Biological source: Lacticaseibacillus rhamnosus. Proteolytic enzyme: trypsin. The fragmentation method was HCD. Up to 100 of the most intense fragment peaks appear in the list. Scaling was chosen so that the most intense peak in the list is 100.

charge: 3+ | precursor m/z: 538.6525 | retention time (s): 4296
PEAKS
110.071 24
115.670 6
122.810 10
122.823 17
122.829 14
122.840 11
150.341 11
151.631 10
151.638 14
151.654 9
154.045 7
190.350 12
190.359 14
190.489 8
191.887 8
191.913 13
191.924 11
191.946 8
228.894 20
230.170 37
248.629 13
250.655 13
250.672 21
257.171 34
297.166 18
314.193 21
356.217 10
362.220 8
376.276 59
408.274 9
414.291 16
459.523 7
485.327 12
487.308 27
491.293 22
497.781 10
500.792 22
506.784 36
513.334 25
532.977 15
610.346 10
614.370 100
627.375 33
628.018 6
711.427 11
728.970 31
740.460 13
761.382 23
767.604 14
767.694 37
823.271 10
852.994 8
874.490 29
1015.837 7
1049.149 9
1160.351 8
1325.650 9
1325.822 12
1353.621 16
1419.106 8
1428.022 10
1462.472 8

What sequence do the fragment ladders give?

The precursor's neutral mass is 1612.936 Da, given m/z 538.6525 and charge 3+.

y ladder (C-terminus first), start = water + proton (19.018):
y1 376.276: +357.258 = K(+229.16)
y2 513.334: +137.058 = H
y3 627.375: +114.041 = N
y4 740.460: +113.085 = L/I
From the end of the y ladder to the whole peptide (MH+): 873.48 = a gap of unknown composition

b ladder, read from the N-terminal end, beginning with a proton (1.007):
b2 414.291: +413.284 = a gap that could be A + L/I, after taking off the terminal +229.16
b3 485.327: +71.036 = A
b4 614.370: +129.043 = E
b5 711.427: +97.057 = P
b6 874.490: +163.063 = Y

Together the steps give {413.284}AEPYLNHK(tmt), with each open stretch written as its mass. I and L are not distinguished.

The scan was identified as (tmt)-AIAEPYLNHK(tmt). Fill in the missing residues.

The gap of 413.284 is (tmt)-AI, calculated 413.284.
The whole peptide comes to 1612.934 Da, against 1612.936 measured.

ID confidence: 99%
Labelled peaks:
m/z 110.071: imm H
m/z 230.170: intact tag
m/z 257.171: y2^2+
m/z 314.193: y3^2+
m/z 362.220: y4-NH3^2+
m/z 376.276: y1
m/z 414.291: b2
m/z 485.327: b3
m/z 500.792: y6^2+
m/z 513.334: y2
m/z 532.977: prec-NH3^3+
m/z 610.346: y3-NH3
m/z 614.370: b4
m/z 627.375: y3
m/z 711.427: b5
m/z 740.460: y4
m/z 874.490: b6